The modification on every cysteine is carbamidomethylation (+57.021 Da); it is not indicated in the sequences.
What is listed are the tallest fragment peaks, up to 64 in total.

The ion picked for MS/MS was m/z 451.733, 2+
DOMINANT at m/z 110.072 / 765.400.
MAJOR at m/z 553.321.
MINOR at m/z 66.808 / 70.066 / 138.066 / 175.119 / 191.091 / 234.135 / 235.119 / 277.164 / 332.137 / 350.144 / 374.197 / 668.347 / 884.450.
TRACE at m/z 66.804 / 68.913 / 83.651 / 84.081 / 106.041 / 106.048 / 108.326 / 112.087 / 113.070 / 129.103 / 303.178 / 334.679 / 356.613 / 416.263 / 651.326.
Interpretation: HPDHLQR
How sure: very high
Next best: nothing close
PTMs: none
Chemical formula: C38H59N15O11
Theoretical neutral mass: 901.4518 Da
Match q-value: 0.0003
From protein: Protein involved in sporulation (SRIMR7_35575, A0ABY3ZBM8)
Measured neutral mass: 901.451 Da
Residues whose order the peaks leave open: none
Peak labels: immonium P = 70.066; immonium H = 110.072; immonium R-NH3 = 112.087; y1 = 175.119; b2 = 235.119; y4²⁺ = 277.164; y2 = 303.178; b3-H2O = 332.137; y5²⁺ = 334.679; b3 = 350.144; y6-H2O²⁺ = 374.197; y3 = 416.263; y4 = 553.321; y5-NH3 = 651.326; y5 = 668.347; y6 = 765.400

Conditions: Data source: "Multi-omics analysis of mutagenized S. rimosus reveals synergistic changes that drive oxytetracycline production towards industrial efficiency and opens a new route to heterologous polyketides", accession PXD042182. Sample origin: Streptomyces rimosus subsp. rimosus. Sample details: material: cells. Protease: trypsin. Instrument: Q Exactive HF. Charge deconvolution was applied to those fragments whose charge was readable.